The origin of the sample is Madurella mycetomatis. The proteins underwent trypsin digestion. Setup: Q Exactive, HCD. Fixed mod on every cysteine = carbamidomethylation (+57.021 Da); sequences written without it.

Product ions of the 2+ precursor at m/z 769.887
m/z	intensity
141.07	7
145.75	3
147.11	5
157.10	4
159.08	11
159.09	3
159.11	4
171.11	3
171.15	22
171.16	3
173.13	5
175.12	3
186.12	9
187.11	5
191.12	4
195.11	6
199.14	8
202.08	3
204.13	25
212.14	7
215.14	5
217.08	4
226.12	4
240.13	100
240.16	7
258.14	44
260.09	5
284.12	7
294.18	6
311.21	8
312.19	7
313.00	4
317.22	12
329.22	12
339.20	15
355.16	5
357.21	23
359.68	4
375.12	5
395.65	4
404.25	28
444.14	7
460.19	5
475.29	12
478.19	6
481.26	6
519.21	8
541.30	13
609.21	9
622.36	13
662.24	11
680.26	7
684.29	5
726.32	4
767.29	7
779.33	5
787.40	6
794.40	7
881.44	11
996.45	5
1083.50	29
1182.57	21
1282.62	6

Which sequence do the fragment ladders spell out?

Converting the precursor at m/z 769.887 (2+) to neutral mass gives 1537.759 Da.

The y series goes from the C-terminus, and its starting value is water plus a proton (19.018):
y1 147.11: +128.09 = K
y2 204.13: +57.02 = G
y3 317.22: +113.09 = L/I
y4 404.25: +87.03 = S
y5 475.29: +71.04 = A
y6 622.36: +147.07 = F
y8 794.40: +172.04 = perhaps D + G (order unknown)
y9 881.44: +87.04 = S
y11 1083.50: +202.06 = perhaps A + M, or D + S (order unknown)
y12 1182.57: +99.07 = V
Final y -> MH+: 356.20 = an unread stretch

In the b series, reading runs from the N-terminus and begins at a proton (1.007):
b2 159.08: +158.07 = perhaps A + S, or G + T (order unknown)
b3 258.14: +99.06 = V
b4 357.21: +99.07 = V

The steps fix {158.07}VVV{202.06}S{172.04}FASLGK, where a mass stands for residues that they leave open. Any L could be I.

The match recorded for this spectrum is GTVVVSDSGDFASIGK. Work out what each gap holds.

- GT: calculated 158.069, observed 158.07
- SD: calculated 202.059, observed 202.06
- GD: calculated 172.048, observed 172.04
Peptide mass: 1537.762 Da (calculated).

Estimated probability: 0.99
Explained peaks: [(141.07, "b2-H2O"), (147.11, "y1"), (159.08, "b2"), (171.11, "internal IG"), (171.15, "internal VV-CO"), (186.12, "y2-H2O"), (187.11, "y2-NH3"), (199.14, "internal VV"), (204.13, "y2"), (240.13, "b3-H2O"), (258.14, "b3"), (260.09, "internal DSG"), (317.22, "y3"), (329.22, "a4"), (339.20, "b4-H2O"), (357.21, "b4"), (375.12, "internal DSGD"), (404.25, "y4"), (475.29, "y5"), (622.36, "y6"), (794.40, "y8"), (881.44, "y9"), (1083.50, "y11"), (1182.57, "y12")]